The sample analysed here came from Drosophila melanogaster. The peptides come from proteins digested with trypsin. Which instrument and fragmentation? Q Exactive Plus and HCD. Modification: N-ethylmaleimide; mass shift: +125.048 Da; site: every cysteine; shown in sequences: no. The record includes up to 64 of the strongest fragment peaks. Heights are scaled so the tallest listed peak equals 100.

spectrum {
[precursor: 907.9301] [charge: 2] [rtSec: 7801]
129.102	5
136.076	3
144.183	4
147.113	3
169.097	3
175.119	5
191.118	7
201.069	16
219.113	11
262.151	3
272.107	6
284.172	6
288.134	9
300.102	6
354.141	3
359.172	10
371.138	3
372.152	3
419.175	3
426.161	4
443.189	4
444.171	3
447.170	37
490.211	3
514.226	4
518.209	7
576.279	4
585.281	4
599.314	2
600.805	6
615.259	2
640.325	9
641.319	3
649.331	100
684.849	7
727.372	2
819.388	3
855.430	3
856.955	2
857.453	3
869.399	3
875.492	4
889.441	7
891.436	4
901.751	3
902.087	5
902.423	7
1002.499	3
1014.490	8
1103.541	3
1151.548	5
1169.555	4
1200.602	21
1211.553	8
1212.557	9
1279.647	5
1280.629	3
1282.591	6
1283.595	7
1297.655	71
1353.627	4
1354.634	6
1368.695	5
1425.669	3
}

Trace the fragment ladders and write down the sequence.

The precursor at m/z 907.9301 with charge 2+ has a neutral mass of 1813.846 Da.

Start at 19.018 (water plus a proton) and follow the y series from the C-terminus:
y1 147.113: +128.095 = K
y2 284.172: +137.059 = H
y(n) 599.314: +315.142 = a stretch that the mass alone does not identify
y(n) 727.372: +128.058 = Q
y(n) 855.430: +128.058 = Q
y(n) 1002.499: +147.069 = F
y(n) 1103.541: +101.042 = T
y(n) 1200.602: +97.061 = P
y(n) 1297.655: +97.053 = P
y(n) 1368.695: +71.040 = A
Subtracting the last y ion from MH+: 446.16 = a stretch that the mass alone does not identify

Series: b; read from: N-terminus; start: a proton (1.007):
b2 219.113: +218.106 = a gap, perhaps A + F
b3 447.170: +228.057 = C(+125.05)
b4 518.209: +71.039 = A
b5 615.259: +97.050 = P

Partial sequence: [218.106]CAPPTFQQ[315.142]HK.

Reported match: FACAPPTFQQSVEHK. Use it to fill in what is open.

FA accounts for the 218.106 gap (calc. 218.106).
SVE accounts for the 315.142 gap (calc. 315.143).
Whole peptide: calculated 1813.846 Da, measured 1813.846.

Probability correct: 99%
Ions assigned: [(129.102, "y1-H2O"), (147.113, "y1"), (169.097, "internal-AP"), (191.118, "a2"), (219.113, "b2"), (272.107, "internal-AC-CO"), (284.172, "y2"), (300.102, "internal-AC"), (371.138, "internal-ACA"), (419.175, "a3"), (447.170, "b3"), (490.211, "a4"), (518.209, "b4"), (599.314, "y5"), (600.805, "y10++"), (615.259, "b5"), (640.325, "y11-H2O++"), (649.331, "y11++"), (684.849, "y12++"), (727.372, "y6"), (855.430, "y7"), (1002.499, "y8"), (1103.541, "y9"), (1200.602, "y10"), (1279.647, "y11-H2O"), (1280.629, "y11-NH3"), (1297.655, "y11"), (1368.695, "y12")]